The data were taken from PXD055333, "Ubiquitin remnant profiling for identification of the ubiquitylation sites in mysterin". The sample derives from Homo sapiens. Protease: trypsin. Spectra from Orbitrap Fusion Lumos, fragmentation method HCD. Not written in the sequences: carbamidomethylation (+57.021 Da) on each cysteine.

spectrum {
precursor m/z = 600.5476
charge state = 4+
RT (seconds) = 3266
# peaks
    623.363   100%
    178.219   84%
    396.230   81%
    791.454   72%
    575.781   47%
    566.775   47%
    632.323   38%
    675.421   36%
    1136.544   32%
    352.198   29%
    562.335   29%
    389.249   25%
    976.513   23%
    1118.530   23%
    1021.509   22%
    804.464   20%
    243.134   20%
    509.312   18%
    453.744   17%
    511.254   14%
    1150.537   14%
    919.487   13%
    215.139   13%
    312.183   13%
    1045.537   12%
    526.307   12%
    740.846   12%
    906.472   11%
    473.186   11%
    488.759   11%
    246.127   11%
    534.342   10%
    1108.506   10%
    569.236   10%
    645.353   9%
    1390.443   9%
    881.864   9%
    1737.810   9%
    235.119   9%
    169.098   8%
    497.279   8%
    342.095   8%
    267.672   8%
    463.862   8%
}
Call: TLHPLLEDGCIEDDPAPHK(gg)K
Posterior probability: 99%
Runners-up: n/a
Modified residues: a diglycine remnant of ubiquitin on K19; Theoretical neutral mass: 2398.1587 Da; Intensity explained: 79%; Cleavages seen: 15 of 19; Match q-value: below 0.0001; Observed mass: 2398.161 Da; Order taken from the database: T1-L2, P4-L5, P15-A16, K19-K20
Matched peaks:
m/z 623.363: y4
m/z 396.230: y6²⁺
m/z 791.454: y6
m/z 575.781: y9²⁺
m/z 566.775: y9-H2O²⁺
m/z 632.323: y10²⁺
m/z 675.421: b6
m/z 1136.544: b10
m/z 352.198: b3
m/z 562.335: b5
m/z 389.249: y2
m/z 976.513: b9
m/z 1118.530: b10-H2O
m/z 1021.509: y8
m/z 804.464: b7
m/z 243.134: int(LE)
m/z 453.744: y7²⁺
m/z 511.254: y8²⁺
m/z 1150.537: y9
m/z 919.487: b8
m/z 215.139: b2
m/z 312.183: y4²⁺
m/z 526.307: y3
m/z 740.846: y12²⁺
m/z 906.472: y7
m/z 473.186: int(IEDD)
m/z 488.759: b9²⁺
m/z 534.342: a5
m/z 235.119: int(HP)
m/z 169.098: int(PA)